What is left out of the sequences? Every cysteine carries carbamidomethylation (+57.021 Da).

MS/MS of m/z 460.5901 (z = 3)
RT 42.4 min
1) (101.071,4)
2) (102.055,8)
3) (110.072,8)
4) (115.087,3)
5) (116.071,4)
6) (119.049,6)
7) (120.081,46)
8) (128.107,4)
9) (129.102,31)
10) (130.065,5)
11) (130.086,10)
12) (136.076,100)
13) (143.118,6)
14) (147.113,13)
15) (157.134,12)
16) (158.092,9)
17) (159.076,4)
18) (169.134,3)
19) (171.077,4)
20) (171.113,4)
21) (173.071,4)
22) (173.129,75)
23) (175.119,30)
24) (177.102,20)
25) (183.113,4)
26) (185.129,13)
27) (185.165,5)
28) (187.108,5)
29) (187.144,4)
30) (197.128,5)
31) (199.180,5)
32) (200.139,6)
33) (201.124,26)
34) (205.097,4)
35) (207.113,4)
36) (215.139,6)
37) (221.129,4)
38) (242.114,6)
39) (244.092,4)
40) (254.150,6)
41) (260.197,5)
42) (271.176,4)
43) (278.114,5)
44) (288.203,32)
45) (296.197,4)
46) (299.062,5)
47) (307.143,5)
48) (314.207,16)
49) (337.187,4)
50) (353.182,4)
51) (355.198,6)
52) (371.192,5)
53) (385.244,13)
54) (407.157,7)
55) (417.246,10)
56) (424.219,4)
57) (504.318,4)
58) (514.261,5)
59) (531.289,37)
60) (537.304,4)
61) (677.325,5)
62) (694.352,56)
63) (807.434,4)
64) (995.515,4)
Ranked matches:
  SLIASTIYNELR (confidence 0.99)
PTMs: none
Elemental formula: C61H102N16O20
Calculated monoisotopic mass: 1378.7456 Da
Mass error: +2.1 ppm
Share of listed intensity explained: 65%
Backbone bonds with an ion: 9 of 11
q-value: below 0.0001
Protein's organism: Aliivibrio salmonicida
Measured neutral mass: 1378.748 Da
Fragment annotation: y1 = 175.119 | y2 = 288.203 | y3 = 417.246 | y4 = 531.289 | y5 = 694.352 | y6 = 807.434 | y8 = 995.515 | b2 = 201.124 | b3 = 314.207 | b4 = 385.244 | y1-NH3 = 158.092 | y2-NH3 = 271.176 | y4-NH3 = 514.261 | y5-NH3 = 677.325 | b2-H2O = 183.113 | b3-H2O = 296.197 | a2 = 173.129 | int IA-CO = 157.134 | int AS = 159.076 | int IA = 185.129 | int TI-CO = 187.144 | int TI-H2O = 197.128 | int TI = 215.139 | int NE = 244.092 | int YN = 278.114 | int YNE = 407.157 | imm. E = 102.055 | imm. Y = 136.076

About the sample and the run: Source species: Aliivibrio salmonicida LFI1238. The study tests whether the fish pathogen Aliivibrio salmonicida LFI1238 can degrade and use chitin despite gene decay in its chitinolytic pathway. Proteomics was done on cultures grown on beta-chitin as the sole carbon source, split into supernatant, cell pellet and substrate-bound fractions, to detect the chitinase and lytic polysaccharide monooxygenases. For digestion, trypsin was used. Acquired on Q Exactive with HCD.